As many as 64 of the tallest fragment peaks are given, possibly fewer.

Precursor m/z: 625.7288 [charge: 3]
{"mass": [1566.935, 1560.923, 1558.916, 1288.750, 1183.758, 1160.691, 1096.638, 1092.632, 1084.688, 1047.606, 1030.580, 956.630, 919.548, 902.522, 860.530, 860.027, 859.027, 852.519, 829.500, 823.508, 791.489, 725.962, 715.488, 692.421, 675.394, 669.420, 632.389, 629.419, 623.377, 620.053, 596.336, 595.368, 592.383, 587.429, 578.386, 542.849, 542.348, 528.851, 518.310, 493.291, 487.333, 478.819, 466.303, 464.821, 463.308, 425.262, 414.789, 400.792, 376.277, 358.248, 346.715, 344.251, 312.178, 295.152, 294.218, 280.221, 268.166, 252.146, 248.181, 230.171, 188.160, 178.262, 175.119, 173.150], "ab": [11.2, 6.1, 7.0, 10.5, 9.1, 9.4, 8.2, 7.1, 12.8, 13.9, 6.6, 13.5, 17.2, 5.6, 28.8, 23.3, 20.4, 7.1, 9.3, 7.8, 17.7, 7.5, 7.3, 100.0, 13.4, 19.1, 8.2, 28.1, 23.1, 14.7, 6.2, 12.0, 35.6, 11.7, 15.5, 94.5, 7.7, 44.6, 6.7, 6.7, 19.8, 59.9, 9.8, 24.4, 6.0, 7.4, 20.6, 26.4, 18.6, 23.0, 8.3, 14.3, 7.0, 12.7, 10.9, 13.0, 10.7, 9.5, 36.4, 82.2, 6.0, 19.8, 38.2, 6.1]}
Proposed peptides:
- [+229.1629]-K[+229.1629]QLQQVPGLLHR, probability 99%
Elemental formula: C79[13C]8H149N23[15N]2O20
Monoisotopic mass: 1874.1620 Da
Bond coverage: 11 of 11
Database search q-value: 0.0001
From protein: Tubulin tyrosine ligase-like family, member 12 (Ttll12, G3HXU0)
Precursor neutral mass: 1874.165 Da
Order not fixed by the main ion series: none
Matched peaks:
175.119 → y1
230.171 → cleaved tag
268.166 → int(PGL)
294.218 → b1^2
295.152 → y2-NH3
312.178 → y2
346.715 → y6^2
358.248 → b2^2
414.789 → b3^2
425.262 → y3
478.819 → b4^2
518.310 → int(PGLLH)
542.849 → b5^2
587.429 → b1
592.383 → b6^2
595.368 → y5
620.053 → prec-NH3^3
669.420 → b8^2
675.394 → y6-NH3
692.421 → y6
715.488 → b2
725.962 → b9^2
791.489 → y7
902.522 → y8-NH3
919.548 → y8
956.630 → b4
1030.580 → y9-NH3
1047.606 → y9
1084.688 → b5
1160.691 → y10
1183.758 → b6
1288.750 → y11

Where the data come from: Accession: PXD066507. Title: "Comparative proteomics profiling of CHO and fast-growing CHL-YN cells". Species: Cricetulus griseus. Conditions of this sample: tmt channels: CHO-K1-IgG cells, CHL-YN-IgG cells, lung tissue (triplicates); fraction: 24. Protease used: trypsin. Run on Orbitrap Fusion Lumos, fragmented with HCD.